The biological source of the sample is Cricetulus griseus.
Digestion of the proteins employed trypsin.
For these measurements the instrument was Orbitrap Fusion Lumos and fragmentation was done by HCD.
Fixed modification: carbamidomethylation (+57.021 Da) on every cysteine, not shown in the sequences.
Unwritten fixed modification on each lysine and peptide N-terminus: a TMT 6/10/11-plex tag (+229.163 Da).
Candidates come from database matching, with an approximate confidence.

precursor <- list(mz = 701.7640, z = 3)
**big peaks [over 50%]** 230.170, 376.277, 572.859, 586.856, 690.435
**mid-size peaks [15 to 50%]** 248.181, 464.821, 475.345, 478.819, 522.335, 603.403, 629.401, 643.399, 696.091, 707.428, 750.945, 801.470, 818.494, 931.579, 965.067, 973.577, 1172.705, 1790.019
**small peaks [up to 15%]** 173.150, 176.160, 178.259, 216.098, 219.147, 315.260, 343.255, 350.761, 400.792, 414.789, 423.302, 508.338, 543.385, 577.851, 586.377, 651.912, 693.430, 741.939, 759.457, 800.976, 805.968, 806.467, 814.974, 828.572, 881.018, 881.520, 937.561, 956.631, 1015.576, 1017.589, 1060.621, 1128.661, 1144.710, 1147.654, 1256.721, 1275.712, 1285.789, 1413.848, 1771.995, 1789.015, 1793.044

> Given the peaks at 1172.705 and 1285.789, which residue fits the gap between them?
The step is 113.084; leucine or isoleucine (L/I) has residue mass 113.084 and matches it.

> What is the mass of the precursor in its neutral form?
Neutral mass: 2102.270 Da; formula: (m/z − 1.00728) × 3.

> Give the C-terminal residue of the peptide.
K (lysine).

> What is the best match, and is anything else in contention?
LKQQSELQSQVK, confident

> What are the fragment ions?
216.098 -> internal QS; 230.170 -> whole tag; 315.260 -> a1; 343.255 -> b1; 350.761 -> b2^2+; 376.277 -> y1; 414.789 -> b3^2+; 475.345 -> y2; 478.819 -> b4^2+; 522.335 -> b5^2+; 577.851 -> b6-H2O^2+; 586.377 -> y3-NH3; 586.856 -> b6^2+; 603.403 -> y3; 643.399 -> b7^2+; 690.435 -> y4; 696.091 -> parent-NH3^3+; 707.428 -> b8^2+; 741.939 -> b9-H2O^2+; 750.945 -> b9^2+; 801.470 -> y5-NH3; 805.968 -> b10-H2O^2+; 806.467 -> b10-NH3^2+; 814.974 -> b10^2+; 818.494 -> y5; 828.572 -> b3; 881.018 -> y11^2+; 881.520 -> y11^2+ 13C; 931.579 -> y6; 956.631 -> b4; 1060.621 -> y7; 1144.710 -> a6; 1147.654 -> y8; 1172.705 -> b6; 1275.712 -> y9; 1285.789 -> b7; 1413.848 -> b8

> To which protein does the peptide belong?
LIM zinc-binding domain-containing Nebulette isoform X2 (Nebulette, A0A9J7JVT0), residues 74 to 85.

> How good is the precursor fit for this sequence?
Computed m/z 701.7629, giving +1.6 ppm error.

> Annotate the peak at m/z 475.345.
m/z 475.345 = y2; the last 2 residues (VK), charge 1+.

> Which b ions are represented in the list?
b1, b2, b3, b4, b5, b6, b7, b8, b9 and b10.